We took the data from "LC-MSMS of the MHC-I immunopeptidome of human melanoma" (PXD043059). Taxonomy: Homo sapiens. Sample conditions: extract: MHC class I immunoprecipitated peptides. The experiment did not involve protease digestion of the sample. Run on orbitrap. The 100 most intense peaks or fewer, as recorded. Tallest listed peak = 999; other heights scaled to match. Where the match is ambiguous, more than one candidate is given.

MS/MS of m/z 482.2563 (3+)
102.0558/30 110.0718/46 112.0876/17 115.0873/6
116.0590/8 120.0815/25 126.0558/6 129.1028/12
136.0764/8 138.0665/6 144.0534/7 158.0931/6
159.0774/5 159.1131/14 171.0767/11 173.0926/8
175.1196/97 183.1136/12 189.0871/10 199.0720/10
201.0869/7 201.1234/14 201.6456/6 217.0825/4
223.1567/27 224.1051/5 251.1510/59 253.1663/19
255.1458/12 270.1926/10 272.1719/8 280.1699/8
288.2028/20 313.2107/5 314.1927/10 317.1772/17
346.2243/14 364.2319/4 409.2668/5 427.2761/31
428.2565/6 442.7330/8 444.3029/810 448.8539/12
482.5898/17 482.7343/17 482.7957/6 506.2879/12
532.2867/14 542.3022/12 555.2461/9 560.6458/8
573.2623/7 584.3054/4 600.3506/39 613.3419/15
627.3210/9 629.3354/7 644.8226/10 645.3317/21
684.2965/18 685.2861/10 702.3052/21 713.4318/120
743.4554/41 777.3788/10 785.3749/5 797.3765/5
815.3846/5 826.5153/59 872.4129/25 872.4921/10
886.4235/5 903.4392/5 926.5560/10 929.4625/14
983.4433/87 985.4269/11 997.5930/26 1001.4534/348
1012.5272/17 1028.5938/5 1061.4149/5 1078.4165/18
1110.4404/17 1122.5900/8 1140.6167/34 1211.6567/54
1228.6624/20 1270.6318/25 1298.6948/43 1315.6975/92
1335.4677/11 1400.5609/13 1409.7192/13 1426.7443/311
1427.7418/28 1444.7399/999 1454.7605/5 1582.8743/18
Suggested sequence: ESAEREIADLRR, probability 99%
PTMs: none
Formula: C58H101N21O22
Monoisotopic mass: 1443.7430 Da
Precursor mass error: +2.8 ppm
Intensity explained: 69%
Backbone bonds with an ion: 9 of 11
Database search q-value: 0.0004
From protein: Rab GTPase-binding effector protein 1 (RABEP1, Q15276)
Location: 148-159
Order not fixed by the main ion series: A3-E4, L10-R11
Fragment annotation:
- 102.06: a1
- 112.09: imm R-NH3
- 158.09: y1-NH3
- 159.08: int(SA)
- 173.09: int(AE-CO)
- 175.12: y1
- 189.09: a2
- 199.07: b2-H2O
- 201.09: int(AE)
- 217.08: b2
- 270.19: int(LR)
- 280.17: y4^2+
- 313.21: y2-H2O
- 314.19: y2-NH3
- 427.28: y3-NH3
- 444.30: y3
- 506.29: y8-NH3^2+
- 542.30: y4-NH3
- 555.25: b5-H2O
- 573.26: b5
- 613.34: y5-NH3
- 684.30: b6-H2O
- 685.29: b6-NH3
- 702.31: b6
- 743.46: y6
- 797.38: b7-H2O
- 815.38: b7
- 872.49: y7
- 886.42: b8
- 983.44: b9-H2O
- 1001.45: b9
- 1028.59: y8
- 1140.62: y9-NH3
- 1211.66: y10-NH3
- 1228.66: y10
- 1270.63: b11
- 1298.69: y11-NH3
- 1315.70: y11
- 1444.74: precursor